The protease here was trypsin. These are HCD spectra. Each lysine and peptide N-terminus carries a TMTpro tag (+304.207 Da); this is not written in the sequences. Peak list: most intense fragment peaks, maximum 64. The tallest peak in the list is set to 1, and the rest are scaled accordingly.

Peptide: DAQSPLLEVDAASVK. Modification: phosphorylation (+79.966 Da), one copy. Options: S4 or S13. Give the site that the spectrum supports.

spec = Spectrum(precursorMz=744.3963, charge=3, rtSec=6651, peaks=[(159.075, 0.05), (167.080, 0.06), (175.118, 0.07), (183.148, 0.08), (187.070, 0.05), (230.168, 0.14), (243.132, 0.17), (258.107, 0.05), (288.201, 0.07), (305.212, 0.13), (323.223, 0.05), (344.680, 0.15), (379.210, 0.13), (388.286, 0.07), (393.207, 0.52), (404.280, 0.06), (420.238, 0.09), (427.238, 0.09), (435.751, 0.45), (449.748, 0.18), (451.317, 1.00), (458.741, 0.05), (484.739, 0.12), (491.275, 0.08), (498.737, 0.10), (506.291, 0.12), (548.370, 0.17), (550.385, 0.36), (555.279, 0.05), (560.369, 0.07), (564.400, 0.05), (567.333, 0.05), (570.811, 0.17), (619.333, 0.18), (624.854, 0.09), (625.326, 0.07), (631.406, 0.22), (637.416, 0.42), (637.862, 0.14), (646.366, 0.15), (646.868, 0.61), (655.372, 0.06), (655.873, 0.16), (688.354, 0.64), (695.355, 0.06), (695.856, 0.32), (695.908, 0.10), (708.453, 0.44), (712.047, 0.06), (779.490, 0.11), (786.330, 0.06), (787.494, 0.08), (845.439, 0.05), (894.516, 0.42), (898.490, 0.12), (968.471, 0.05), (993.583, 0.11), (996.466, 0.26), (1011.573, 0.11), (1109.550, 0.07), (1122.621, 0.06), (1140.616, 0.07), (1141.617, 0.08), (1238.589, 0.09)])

Putting the modification on S4 matches y3+ at 637.416, y4+ at 708.453 and y6+ at 894.516; putting it on S13 does not. Site = S4; peptide = DAQS(ph)PLLEVDAASVK.

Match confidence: very strong, 99%
Ion assignments: AS internal = 159.08 | DA internal = 187.07 | LE internal = 243.13 | DAA internal = 258.11 | whole tag = 305.21 | b1+ = 420.24 | y1+ = 451.32 | b2+ = 491.28 | y2+ = 550.39 | b3+ = 619.33 | y3+ = 637.42 | b4-H3PO4+ = 688.35 | y4+ = 708.45 | y5+ = 779.49 | b4+ = 786.33 | y6+ = 894.52 | b6-H3PO4+ = 898.49 | a6+ = 968.47 | y7+ = 993.58 | b6+ = 996.47 | b7-H3PO4+ = 1011.57 | b7+ = 1109.55 | y8+ = 1122.62 | b8-H3PO4+ = 1140.62 | b8-H3PO4+ isotope = 1141.62 | b8+ = 1238.59